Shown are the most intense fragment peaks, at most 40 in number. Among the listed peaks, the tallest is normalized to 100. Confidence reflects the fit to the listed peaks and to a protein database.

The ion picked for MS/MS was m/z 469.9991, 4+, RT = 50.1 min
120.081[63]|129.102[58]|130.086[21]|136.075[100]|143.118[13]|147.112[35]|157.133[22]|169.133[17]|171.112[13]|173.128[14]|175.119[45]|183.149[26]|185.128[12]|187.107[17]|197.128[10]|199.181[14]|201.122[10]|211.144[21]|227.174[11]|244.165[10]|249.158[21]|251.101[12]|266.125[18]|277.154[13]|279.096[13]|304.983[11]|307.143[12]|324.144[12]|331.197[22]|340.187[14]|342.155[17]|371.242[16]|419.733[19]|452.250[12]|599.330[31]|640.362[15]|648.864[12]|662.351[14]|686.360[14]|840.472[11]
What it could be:
1. KKLDESIYDVAFHPSK - 0.90
PTMs: none
Elemental formula: C86H133N21O26
Calculated mass: 1875.9731 Da
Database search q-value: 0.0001
Protein: Striatin-3 (Strn3, Q9ERG2)
Precursor neutral mass: 1875.967 Da
Order not fixed by the main ion series: L3-V10, A11-H13, P14-S15
Assignments:
120.081[63] [Imm-F]|129.102[58] [b_2^2]|130.086[21] [y_1-17]|136.075[100] [Imm-Y]|143.118[13] [unknown]|147.112[35] [y_1]|157.133[22] [unknown]|169.133[17] [unknown]|171.112[13] [unknown]|173.128[14] [unknown]|175.119[45] [unknown]|183.149[26] [unknown]|185.128[12] [unknown]|187.107[17] [unknown]|197.128[10] [unknown]|199.181[14] [unknown]|201.122[10] [unknown]|211.144[21] [unknown]|227.174[11] [unknown]|244.165[10] [unknown]|249.158[21] [unknown]|251.101[12] [unknown]|266.125[18] [unknown]|277.154[13] [unknown]|279.096[13] [unknown]|304.983[11] [unknown]|307.143[12] [unknown]|324.144[12] [unknown]|331.197[22] [y_3]|340.187[14] [unknown]|342.155[17] [unknown]|371.242[16] [unknown]|419.733[19] [unknown]|452.250[12] [unknown]|599.330[31] [unknown]|640.362[15] [unknown]|648.864[12] [unknown]|662.351[14] [unknown]|686.360[14] [y_6]|840.472[11] [unknown]

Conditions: The sample was taken from Mus musculus. Experimental condition: material: male germ cells; fraction: fraction 3. Proteolysis was carried out with trypsin. Fragmentation by HCD; spectra measured on Q Exactive HF.